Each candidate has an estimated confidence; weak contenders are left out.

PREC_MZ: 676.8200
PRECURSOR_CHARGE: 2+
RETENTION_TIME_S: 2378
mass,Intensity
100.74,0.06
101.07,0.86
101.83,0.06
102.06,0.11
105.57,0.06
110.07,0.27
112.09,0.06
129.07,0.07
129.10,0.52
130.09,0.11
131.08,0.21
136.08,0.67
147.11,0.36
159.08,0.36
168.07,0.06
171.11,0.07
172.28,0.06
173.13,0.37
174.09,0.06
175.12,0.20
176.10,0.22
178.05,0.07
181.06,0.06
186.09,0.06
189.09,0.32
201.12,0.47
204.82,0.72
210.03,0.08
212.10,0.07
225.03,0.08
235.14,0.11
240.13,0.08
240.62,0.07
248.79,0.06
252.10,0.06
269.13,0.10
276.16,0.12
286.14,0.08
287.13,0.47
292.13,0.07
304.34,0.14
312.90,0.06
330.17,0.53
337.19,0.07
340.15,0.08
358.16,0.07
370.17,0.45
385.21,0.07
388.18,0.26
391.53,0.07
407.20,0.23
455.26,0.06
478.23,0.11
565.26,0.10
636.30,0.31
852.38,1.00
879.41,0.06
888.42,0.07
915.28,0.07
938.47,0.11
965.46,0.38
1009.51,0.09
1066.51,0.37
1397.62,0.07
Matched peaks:
- 147.11: y(1)
- 276.16: y(2)
- 407.20: y(3)
- 478.23: y(4)
- 565.26: y(5)
- 636.30: y(6)
- 852.38: y(8)
- 965.46: y(9)
- 1066.51: y(10)
- 159.08: b(2)
- 287.13: b(3)
- 388.18: b(4)
- 129.10: y(1)-H2O
- 130.09: y(1)-NH3
- 269.13: b(3)-H2O
- 370.17: b(4)-H2O
- 131.08: a(2)
- 330.17: internal-ISE
- 101.07: immonium Q
- 102.06: immonium E
Putative IDs:
1) TGQTISEASAMEK - 0.99
Modified residues: none
Precursor error: -2.6 ppm
Share of listed intensity explained: 54%
Bonds covered: 10 of 12
Order not shown by the fragments: T1-G2, S6-E7

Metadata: Digestion of the proteins employed trypsin. Which instrument? Q Exactive.